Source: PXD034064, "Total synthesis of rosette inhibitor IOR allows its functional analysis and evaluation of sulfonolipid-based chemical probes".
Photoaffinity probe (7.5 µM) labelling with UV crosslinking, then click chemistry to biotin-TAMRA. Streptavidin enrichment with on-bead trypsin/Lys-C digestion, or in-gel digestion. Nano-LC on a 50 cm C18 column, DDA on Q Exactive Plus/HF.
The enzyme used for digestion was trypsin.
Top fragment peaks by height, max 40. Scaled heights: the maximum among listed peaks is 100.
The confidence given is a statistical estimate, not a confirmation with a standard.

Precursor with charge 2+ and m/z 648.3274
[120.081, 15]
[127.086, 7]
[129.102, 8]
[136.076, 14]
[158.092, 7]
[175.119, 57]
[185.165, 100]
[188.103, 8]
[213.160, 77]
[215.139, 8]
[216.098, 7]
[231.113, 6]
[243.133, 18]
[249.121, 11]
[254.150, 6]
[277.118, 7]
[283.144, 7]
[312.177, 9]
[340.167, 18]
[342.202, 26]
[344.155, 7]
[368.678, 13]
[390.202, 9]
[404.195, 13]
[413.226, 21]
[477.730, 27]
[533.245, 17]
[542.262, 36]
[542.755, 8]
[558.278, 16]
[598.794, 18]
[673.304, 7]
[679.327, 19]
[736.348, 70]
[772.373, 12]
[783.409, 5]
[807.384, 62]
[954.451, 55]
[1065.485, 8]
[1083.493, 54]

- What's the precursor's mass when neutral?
  Multiplying (m/z − 1.00728) by 2 gives a neutral mass of 1294.640 Da.

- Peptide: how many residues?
  11 residues.

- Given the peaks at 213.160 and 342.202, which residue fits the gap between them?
  A residue mass of 129.043, that of glutamate (E), matches the observed gap of 129.042.

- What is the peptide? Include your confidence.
  * VLEFAGHETHR	very high, 99%

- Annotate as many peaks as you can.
  175.119  y(1)
312.177  y(2)
413.226  y(3)
542.262  y(4)
679.327  y(5)
340.167  y(5)(2+)
736.348  y(6)
368.678  y(6)(2+)
807.384  y(7)
404.195  y(7)(2+)
954.451  y(8)
477.730  y(8)(2+)
1083.493  y(9)
598.794  y(10)(2+)
213.160  b(2)
342.202  b(3)
158.092  y(1)-NH3
1065.485  y(9)-H2O
533.245  y(9)-H2O(2+)
185.165  a(2)
215.139  LE-CO internal
243.133  LE internal
249.121  EF-CO internal
277.118  EF internal
390.202  LEF internal
120.081  F immonium

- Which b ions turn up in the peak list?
  b2 and b3.

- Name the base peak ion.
  The peak at m/z 185.165 is a(2): the first 2 residues (VL), charge 1+, minus CO.

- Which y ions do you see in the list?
  y1, y2, y3, y4, y5, y6, y7, y8, y9 and y10.

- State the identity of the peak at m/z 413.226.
  The ion y(3) gives the peak at m/z 413.226; it corresponds to the last 3 residues (THR), charge 1+.